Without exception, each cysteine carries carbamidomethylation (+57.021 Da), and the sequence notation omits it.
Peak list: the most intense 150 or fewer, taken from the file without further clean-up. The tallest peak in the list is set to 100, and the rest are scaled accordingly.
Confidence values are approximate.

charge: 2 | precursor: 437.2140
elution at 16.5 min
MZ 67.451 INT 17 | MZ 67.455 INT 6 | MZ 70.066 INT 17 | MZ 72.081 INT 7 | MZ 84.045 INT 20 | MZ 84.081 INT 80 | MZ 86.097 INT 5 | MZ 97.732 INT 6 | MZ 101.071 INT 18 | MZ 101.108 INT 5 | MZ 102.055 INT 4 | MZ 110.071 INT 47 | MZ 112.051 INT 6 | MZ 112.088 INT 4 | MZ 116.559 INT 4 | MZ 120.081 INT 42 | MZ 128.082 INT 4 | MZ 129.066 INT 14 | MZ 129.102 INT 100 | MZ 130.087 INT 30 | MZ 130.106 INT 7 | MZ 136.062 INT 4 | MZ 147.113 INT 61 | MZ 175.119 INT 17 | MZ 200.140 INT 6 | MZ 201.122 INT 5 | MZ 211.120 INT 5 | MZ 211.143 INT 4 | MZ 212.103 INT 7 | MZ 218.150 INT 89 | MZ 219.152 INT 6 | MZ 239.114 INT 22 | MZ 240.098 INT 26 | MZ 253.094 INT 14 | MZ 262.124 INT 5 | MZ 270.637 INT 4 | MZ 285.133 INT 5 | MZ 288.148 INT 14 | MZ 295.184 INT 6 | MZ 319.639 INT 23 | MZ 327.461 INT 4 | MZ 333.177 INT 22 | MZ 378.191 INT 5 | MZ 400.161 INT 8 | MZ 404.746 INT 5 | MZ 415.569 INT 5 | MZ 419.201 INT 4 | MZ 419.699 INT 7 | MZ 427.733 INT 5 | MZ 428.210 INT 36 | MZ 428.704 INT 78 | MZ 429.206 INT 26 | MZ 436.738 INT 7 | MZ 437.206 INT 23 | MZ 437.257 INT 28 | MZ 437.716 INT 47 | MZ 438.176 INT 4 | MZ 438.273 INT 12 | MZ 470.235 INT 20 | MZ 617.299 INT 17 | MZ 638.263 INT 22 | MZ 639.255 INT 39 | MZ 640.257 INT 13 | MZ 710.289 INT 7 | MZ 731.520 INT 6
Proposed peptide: QQFHDAK (confidence 99%)
Mods: none; Formula: C38H56N12O12; Precursor mass error: -0.7 ppm; Cleavages seen: 5 of 6; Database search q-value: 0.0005; Protein: Threonine--tRNA ligase 1, cytoplasmic (TARS1, P26639); Protein positions: 639-645; Neutral mass: 872.413 Da; Order not shown by the fragments: none
What each peak is:
imm. Q-NH3: 84.05
imm. K-NH3: 84.08
a1: 101.07
imm. K: 101.11
imm. H: 110.07
imm. F: 120.08
y1-H2O: 129.10
y1-NH3: 130.09
y1-H2O 13C: 130.11
y1: 147.11
y2-H2O: 200.14
y2-NH3: 201.12
y2: 218.15
y2 13C: 219.15
b2-H2O: 239.11
b2-NH3: 240.10
internal HD: 253.09
b4-H2O++: 262.12
internal FH: 285.13
b5-H2O++: 319.64
y3: 333.18
internal FHD: 400.16
parent-H2O++: 428.21
parent-NH3++: 428.70
parent-NH3++ 13C: 429.21
y4: 470.24
y5: 617.30
b5-H2O: 638.26
b5-NH3: 639.26
b5-NH3 13C: 640.26
b6-NH3: 710.29

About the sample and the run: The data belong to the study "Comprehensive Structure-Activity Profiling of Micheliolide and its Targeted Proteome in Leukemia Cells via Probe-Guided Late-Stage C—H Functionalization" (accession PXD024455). This sample is of Homo sapiens origin. Conditions of this sample: strain: M9-ENL1; material: cell lysate; extract: neutravidin pull-down with biotinylated micheliolide probe. Protease: trypsin. Tandem mass spectra were obtained on Q Exactive Plus by means of HCD fragmentation.